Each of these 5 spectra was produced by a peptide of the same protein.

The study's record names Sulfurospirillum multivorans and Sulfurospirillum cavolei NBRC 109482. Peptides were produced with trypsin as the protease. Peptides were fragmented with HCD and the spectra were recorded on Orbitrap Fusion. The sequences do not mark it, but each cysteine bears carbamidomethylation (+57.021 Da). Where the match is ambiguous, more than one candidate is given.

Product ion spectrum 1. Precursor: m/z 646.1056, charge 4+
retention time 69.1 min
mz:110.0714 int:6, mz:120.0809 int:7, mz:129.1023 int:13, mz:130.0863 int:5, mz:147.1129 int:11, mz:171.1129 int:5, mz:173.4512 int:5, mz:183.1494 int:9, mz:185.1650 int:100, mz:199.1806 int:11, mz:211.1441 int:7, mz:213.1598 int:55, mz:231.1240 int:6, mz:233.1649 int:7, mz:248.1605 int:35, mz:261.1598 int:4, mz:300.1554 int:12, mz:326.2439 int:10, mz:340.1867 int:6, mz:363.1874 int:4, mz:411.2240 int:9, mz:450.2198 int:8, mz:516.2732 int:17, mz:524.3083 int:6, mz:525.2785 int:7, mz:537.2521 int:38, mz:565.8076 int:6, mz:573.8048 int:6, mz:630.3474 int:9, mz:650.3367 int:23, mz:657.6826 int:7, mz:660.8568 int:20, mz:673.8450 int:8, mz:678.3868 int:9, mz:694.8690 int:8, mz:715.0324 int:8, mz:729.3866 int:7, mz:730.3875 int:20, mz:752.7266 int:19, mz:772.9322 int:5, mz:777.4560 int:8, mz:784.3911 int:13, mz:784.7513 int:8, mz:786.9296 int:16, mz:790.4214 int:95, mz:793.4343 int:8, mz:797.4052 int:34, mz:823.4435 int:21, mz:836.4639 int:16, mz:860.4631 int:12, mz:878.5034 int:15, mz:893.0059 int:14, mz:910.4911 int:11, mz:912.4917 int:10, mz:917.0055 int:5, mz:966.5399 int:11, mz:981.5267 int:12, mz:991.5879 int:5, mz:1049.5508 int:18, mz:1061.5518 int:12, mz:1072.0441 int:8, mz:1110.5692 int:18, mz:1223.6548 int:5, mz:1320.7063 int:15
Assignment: IVLIGDNRDKHPLEAIFISSDTK
Confidence in the match: 0.99
Next best: n/a
Marked peaks:
110.0714: imm H
120.0809: imm F
129.1023: y1-H2O+
130.0863: y1-NH3+
147.1129: y1+
171.1129: int IG
183.1494: int PL-CO
185.1650: a2+
211.1441: int PL
213.1598: b2+
233.1649: int IF-CO
248.1605: y2+
261.1598: int IF
326.2439: b3+
340.1867: int PLE
363.1874: y3+
411.2240: int PLEA
450.2198: y4+
524.3083: int PLEAI
537.2521: y5+
650.3367: y6+
657.6826: y17+++
660.8568: y12++
715.0324: y19+++
729.3866: y13++
752.7266: y20+++
790.4214: y21+++
793.4343: y14++
797.4052: y7+
823.4435: y22+++
836.4639: b15++
893.0059: b16++
910.4911: y8+
966.5399: b17++
981.5267: y9+
1072.0441: y19++
1110.5692: y10+
1223.6548: y11+
1320.7063: y12+

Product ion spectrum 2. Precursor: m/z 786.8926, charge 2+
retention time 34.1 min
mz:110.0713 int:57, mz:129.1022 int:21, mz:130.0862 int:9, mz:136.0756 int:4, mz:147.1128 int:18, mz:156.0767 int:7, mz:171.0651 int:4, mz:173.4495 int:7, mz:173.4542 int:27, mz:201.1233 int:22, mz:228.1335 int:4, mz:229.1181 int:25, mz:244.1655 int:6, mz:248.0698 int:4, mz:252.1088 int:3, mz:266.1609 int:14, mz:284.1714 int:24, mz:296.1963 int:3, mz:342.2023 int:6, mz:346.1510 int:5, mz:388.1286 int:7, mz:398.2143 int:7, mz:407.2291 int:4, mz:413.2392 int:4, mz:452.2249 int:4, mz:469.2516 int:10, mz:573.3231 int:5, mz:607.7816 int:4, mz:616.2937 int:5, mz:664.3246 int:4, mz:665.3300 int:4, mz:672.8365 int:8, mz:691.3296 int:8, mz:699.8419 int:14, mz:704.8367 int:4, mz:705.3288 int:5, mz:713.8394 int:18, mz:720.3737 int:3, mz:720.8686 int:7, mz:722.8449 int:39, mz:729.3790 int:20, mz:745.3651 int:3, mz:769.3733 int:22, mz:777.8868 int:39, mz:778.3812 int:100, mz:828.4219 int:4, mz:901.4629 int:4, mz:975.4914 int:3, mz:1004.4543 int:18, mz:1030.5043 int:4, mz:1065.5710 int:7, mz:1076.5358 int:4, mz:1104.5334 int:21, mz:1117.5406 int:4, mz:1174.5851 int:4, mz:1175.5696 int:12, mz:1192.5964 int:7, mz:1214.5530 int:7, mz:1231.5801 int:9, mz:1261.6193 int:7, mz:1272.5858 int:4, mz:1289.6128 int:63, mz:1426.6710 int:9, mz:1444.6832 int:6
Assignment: DLLNSERFEANHK
Confidence in the match: 0.99
Next best: n/a
Marked peaks:
110.0713: imm H
129.1022: y1-H2O+
130.0862: y1-NH3+
147.1128: y1+
201.1233: a2+
228.1335: int LN
229.1181: b2+
252.1088: int NH
266.1609: y2-H2O+
284.1714: y2+
342.2023: b3+
398.2143: y3+
452.2249: y4-NH3+
469.2516: y4+
607.7816: y10-NH3++
616.2937: y10++
664.3246: y11-NH3++
672.8365: y11++
704.8367: b12-H2O++
705.3288: b12-NH3++
713.8394: b12++
720.3737: y12-H2O++
720.8686: y12-NH3++
729.3790: y12++
745.3651: y6+
777.8868: prec-H2O++
778.3812: prec-NH3++
828.4219: b7+
901.4629: y7+
975.4914: b8+
1030.5043: y8+
1076.5358: a9+
1104.5334: b9+
1117.5406: y9+
1175.5696: b10+
1214.5530: y10-NH3+
1231.5801: y10+
1261.6193: a11+
1272.5858: b11-NH3+
1289.6128: b11+
1426.6710: b12+

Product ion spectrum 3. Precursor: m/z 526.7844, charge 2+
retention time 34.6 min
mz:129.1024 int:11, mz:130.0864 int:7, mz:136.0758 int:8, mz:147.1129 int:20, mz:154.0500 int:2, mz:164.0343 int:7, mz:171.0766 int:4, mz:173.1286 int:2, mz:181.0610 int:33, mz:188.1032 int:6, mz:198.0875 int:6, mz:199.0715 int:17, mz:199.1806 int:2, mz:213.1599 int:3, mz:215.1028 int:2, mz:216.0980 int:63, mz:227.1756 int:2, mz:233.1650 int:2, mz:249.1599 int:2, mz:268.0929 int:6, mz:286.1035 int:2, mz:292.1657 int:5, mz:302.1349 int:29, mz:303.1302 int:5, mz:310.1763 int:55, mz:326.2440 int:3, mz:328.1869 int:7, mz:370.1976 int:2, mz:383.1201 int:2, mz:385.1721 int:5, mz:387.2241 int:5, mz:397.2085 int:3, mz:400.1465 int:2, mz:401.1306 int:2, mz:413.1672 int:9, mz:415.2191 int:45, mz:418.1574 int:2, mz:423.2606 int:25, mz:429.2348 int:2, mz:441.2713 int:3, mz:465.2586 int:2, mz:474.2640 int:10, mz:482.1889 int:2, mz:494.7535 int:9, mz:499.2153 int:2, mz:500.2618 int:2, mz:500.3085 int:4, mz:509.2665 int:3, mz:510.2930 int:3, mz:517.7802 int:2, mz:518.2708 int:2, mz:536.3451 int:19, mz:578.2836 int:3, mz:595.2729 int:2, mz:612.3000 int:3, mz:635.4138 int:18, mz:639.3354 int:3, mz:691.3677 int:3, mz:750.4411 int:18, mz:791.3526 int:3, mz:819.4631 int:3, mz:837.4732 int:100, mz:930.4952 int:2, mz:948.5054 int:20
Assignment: SQSDVLIYK
Confidence in the match: 0.99
Next best: n/a
Marked peaks:
129.1024: y1-H2O+
130.0864: y1-NH3+
136.0758: imm Y
147.1129: y1+
188.1032: a2+
198.0875: b2-H2O+
199.0715: b2-NH3+
199.1806: int LI-CO
213.1599: int VL
215.1028: int DV
216.0980: b2+
227.1756: int LI
286.1035: b3-NH3+
292.1657: y2-H2O+
302.1349: int SDV
303.1302: b3+
310.1763: y2+
326.2440: int VLI
328.1869: int DVL
400.1465: b4-H2O+
401.1306: b4-NH3+
415.2191: int SDVL
418.1574: b4+
423.2606: y3+
441.2713: int DVLI
474.2640: y8-H2O++
499.2153: b5-H2O+
517.7802: prec-H2O++
518.2708: prec-NH3++
536.3451: y4+
612.3000: b6-H2O+
635.4138: y5+
750.4411: y6+
819.4631: y7-H2O+
837.4732: y7+
948.5054: y8-NH3+

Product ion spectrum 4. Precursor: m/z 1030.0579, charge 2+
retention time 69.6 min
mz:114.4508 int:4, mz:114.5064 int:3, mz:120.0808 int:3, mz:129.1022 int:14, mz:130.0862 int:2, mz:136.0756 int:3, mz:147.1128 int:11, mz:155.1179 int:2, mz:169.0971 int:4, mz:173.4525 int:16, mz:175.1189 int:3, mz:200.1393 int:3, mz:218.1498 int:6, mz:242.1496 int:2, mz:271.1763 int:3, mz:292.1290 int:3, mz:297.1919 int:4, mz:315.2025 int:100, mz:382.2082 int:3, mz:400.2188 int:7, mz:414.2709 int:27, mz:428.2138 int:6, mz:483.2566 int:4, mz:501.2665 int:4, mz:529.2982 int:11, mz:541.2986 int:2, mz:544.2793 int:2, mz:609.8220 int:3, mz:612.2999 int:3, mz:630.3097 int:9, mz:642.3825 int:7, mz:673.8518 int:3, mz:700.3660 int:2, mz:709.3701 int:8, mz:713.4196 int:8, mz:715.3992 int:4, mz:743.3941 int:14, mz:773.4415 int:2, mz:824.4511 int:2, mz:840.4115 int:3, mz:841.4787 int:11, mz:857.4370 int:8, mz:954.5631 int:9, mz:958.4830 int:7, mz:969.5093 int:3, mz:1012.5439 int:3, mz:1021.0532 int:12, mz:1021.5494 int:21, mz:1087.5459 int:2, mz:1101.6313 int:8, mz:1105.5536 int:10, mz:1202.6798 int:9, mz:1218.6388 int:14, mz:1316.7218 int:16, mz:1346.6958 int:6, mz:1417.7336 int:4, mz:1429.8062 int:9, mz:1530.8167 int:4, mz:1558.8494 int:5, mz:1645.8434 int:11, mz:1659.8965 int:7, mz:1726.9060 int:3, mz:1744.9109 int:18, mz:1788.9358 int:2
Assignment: KAAETELNTFIQALDVPAK
Confidence in the match: 0.99
Next best: n/a
Marked peaks:
120.0808: imm F
129.1022: y1-H2O+
130.0862: y1-NH3+
147.1128: y1+
169.0971: int PA
200.1393: b2+
218.1498: y2+
242.1496: int IQ
271.1763: b3+
297.1919: y3-H2O+
315.2025: y3+
382.2082: b4-H2O+
400.2188: b4+
414.2709: y4+
428.2138: int QALD
483.2566: b5-H2O+
501.2665: b5+
529.2982: y5+
544.2793: b10-H2O++
609.8220: b11++
612.2999: b6-H2O+
630.3097: b6+
642.3825: y6+
673.8518: b12++
700.3660: b13-H2O++
709.3701: b13++
713.4196: y7+
715.3992: a7+
743.3941: b7+
824.4511: y8-NH3+
840.4115: b8-NH3+
841.4787: y8+
857.4370: b8+
954.5631: y9+
958.4830: b9+
1021.0532: prec-H2O++
1021.5494: prec-NH3++
1087.5459: b10-H2O+
1101.6313: y10+
1105.5536: b10+
1202.6798: y11+
1218.6388: b11+
1316.7218: y12+
1346.6958: b12+
1417.7336: b13+
1429.8062: y13+
1530.8167: b14+
1558.8494: y14+
1645.8434: b15+
1659.8965: y15+
1726.9060: b16-H2O+
1744.9109: b16+
1788.9358: y16+

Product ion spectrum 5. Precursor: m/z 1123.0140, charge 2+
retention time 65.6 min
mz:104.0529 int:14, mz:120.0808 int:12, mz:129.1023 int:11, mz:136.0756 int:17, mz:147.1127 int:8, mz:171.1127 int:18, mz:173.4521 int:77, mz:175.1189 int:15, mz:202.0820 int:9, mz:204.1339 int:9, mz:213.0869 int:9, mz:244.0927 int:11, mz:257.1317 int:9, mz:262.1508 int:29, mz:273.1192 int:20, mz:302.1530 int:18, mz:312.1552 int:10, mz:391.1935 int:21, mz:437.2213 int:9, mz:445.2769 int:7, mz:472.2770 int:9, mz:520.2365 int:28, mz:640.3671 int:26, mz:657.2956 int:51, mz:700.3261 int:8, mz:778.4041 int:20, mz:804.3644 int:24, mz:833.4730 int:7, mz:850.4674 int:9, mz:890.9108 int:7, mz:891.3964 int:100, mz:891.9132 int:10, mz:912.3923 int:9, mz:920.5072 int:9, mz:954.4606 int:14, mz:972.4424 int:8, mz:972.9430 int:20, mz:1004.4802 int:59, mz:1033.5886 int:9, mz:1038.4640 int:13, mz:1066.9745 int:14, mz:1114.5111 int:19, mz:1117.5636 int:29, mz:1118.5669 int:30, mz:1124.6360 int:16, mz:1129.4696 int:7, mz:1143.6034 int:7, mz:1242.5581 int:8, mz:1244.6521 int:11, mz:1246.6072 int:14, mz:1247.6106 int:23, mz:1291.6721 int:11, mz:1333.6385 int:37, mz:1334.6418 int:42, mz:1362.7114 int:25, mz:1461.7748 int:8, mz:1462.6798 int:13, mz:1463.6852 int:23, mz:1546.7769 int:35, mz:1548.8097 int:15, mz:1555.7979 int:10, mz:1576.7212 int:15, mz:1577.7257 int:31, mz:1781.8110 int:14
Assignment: LGMYGFNESEIISFHEESR
Confidence in the match: 0.99
Next best: n/a
Marked peaks:
104.0529: imm M
120.0808: imm F
136.0756: imm Y
171.1127: b2+
175.1189: y1+
244.0927: int NE
262.1508: y2+
302.1530: b3+
391.1935: y3+
520.2365: y4+
657.2956: y5+
804.3644: y6+
890.9108: y15++
891.3964: y7+
912.3923: b8+
972.4424: y16++
1004.4802: y8+
1114.5111: prec-NH3++
1117.5636: y9+
1118.5669: y9+ iso1
1246.6072: y10+
1333.6385: y11+
1334.6418: y11+ iso1
1462.6798: y12+
1463.6852: y12+ iso1
1576.7212: y13+

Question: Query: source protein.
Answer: USP-like domain-containing protein (SMUL_2828, A0AA86AQV5, Sulfurospirillum multivorans).

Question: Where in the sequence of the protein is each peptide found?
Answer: IVLIGDNRDKHPLEAIFISSDTK (96-118), LGMYGFNESEIISFHEESR (182-200), KAAETELNTFIQALDVPAK (201-219), DLLNSERFEANHK (228-240), SQSDVLIYK (266-274).

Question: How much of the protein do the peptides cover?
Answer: 30% of the sequence (83 out of 278 residues).